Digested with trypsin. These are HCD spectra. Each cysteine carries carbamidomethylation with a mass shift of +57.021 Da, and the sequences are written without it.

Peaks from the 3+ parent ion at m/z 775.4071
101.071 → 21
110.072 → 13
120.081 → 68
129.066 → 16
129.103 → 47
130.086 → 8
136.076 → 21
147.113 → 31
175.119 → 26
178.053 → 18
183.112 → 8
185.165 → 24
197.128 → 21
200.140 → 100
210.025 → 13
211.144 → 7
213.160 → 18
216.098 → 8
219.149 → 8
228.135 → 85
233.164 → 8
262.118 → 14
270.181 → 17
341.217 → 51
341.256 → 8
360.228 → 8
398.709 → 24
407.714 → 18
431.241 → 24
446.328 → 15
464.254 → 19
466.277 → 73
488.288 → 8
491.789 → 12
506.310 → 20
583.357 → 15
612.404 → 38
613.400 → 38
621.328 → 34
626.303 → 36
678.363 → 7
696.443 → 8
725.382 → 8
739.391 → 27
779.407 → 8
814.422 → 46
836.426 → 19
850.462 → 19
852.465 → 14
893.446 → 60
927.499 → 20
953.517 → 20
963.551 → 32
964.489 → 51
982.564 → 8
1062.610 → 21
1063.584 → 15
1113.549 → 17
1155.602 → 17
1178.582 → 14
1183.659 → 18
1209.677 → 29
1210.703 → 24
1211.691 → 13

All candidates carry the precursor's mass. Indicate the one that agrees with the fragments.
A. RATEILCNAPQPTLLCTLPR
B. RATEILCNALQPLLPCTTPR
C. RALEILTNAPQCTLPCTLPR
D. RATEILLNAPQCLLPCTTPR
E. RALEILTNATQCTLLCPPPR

RALEILTNATQCTLLCPPPR, choice E.

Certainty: fairly confident, 90%
Identified fragments:
| m/z | ion |
|---|---|
| 101.071 | imm Q |
| 175.119 | y1 |
| 466.277 | y4 |
| 491.789 | b9(2+) |
| 583.357 | b5 |
| 626.303 | y5 |
| 696.443 | b6 |
| 739.391 | y6 |
| 852.465 | y7 |
| 953.517 | y8 |
| 982.564 | b9 |
| 1113.549 | y9 |
| 1211.691 | b11 |